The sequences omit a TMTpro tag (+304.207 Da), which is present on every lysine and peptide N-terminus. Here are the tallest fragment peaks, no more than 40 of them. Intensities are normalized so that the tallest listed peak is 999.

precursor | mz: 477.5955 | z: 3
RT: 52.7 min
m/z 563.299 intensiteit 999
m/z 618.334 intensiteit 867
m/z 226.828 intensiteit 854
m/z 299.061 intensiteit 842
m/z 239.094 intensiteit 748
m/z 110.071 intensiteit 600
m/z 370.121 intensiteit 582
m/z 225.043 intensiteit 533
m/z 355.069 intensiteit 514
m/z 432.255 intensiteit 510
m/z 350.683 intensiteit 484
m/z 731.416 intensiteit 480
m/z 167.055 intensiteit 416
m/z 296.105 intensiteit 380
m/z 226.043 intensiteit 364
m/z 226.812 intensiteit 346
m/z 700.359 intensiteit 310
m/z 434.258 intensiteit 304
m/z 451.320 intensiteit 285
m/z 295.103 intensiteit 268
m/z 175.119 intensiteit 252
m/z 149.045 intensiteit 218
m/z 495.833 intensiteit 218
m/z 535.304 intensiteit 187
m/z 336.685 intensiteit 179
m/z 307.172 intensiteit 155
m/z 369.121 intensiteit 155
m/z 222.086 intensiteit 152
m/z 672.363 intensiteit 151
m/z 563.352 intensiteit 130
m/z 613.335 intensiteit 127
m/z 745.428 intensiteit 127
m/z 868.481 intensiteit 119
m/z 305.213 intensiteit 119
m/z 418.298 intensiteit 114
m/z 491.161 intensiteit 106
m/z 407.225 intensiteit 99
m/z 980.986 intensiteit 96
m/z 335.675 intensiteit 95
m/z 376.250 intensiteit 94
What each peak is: y1 +R (175.119) | y4 +SVA (432.255) | y5 +W (618.334) | y6 +L (731.416) | y7 +H (868.481) | b1 +E (434.258) | b2 +E (563.299) | b3 +H (700.359) | b3^2 (350.683) | b4^2 +L (407.225) | a2 (535.304) | a3 (672.363) | H immonium (110.071) | cleaved tag (305.213)
Peptide call: EEHLWSVAR
Est. probability: 0.99
Other candidates: nothing close
Theoretical neutral mass: 1429.7639 Da | Intensity explained: 40% | Cleavages seen: 6 of 8 | Observed mass: 1429.765 Da | Residues whose order the peaks leave open: S6-A8

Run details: Proteins were digested with trypsin. MS used: Orbitrap Fusion Lumos.